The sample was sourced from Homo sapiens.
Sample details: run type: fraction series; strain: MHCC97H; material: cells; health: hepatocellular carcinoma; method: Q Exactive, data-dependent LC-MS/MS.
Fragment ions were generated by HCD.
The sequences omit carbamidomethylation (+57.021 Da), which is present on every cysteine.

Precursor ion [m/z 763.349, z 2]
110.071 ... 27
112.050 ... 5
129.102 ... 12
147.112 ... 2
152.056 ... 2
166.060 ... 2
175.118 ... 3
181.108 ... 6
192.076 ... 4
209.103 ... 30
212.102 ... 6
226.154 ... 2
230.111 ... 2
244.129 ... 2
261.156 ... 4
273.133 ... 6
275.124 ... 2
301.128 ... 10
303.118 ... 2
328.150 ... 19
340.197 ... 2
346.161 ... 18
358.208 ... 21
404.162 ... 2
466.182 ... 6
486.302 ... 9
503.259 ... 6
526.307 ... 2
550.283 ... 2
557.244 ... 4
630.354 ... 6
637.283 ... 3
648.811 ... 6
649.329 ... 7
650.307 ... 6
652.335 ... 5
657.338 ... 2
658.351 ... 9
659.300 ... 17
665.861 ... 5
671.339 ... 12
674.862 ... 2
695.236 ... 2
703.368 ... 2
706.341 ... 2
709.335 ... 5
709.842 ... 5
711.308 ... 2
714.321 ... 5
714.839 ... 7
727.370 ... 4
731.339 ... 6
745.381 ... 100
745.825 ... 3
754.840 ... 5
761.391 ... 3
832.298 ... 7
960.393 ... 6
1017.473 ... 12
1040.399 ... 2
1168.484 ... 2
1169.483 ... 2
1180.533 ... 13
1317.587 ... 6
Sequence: AHHYGAQCDKPNK, very high
PTMs: only the fixed ones
Chemical formula: C64H96N22O20S
Calculated monoisotopic mass: 1524.6892 Da
Backbone bonds with an ion: 8 of 12
From protein: NADH dehydrogenase [ubiquinone] 1 alpha subcomplex subunit 8 (NDUFA8, P51970)
Taxon: Homo sapiens
Stretches of unproven order: A1-H2, G5-A6, Q7-D9
Peak labels:
147.11,y1
261.16,y2
358.21,y3
486.30,y4
1017.47,y9
1180.53,y10
1317.59,y11
659.30,y11(2+)
209.10,b2
346.16,b3
637.28,b6
1040.40,b9
1168.48,b10
129.10,y1-18
244.13,y2-17
340.20,y3-18
328.15,b3-18
181.11,a2
754.84,precursor-17(2+)
212.10,int PN
226.15,int KP
273.13,int HY-28
275.12,int HH
301.13,int HY
110.07,immonium H
1169.48,b10 M+1